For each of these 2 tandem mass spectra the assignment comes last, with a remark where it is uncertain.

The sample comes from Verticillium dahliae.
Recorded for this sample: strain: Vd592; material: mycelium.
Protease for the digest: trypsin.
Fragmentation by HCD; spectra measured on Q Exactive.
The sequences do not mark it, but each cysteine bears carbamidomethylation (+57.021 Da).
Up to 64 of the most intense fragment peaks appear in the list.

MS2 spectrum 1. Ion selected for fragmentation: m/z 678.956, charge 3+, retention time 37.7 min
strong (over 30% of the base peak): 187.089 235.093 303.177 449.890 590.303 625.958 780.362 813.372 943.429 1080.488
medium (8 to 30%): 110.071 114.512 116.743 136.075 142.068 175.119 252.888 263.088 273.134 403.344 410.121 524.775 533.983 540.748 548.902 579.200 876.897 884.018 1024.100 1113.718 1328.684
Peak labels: y1+ (175.119), y3+ (303.177), y8+ (780.362), y9+ (943.429), y10+ (1080.488), y10++ (540.748), b2+ (263.088), b3+ (410.121), a2+ (235.093), H immonium (110.071), Y immonium (136.075)
Best candidate: MMM(+15.99)TSGEAVHYSGAFDAGR isolated at M+1 - probable
Elemental formula: C84H128N24O29S3
Intensity explained: 46%

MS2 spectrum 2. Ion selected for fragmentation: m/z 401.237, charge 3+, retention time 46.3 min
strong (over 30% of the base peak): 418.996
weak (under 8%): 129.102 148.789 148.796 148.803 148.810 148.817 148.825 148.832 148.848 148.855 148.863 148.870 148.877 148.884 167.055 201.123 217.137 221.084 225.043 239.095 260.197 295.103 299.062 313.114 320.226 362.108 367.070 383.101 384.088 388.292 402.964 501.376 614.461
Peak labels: y2+ (260.197), y3+ (388.292), y4+ (501.376), y5+ (614.461), y1-H2O+ (129.102)
Best candidate: NNDIMLIKLK - favoured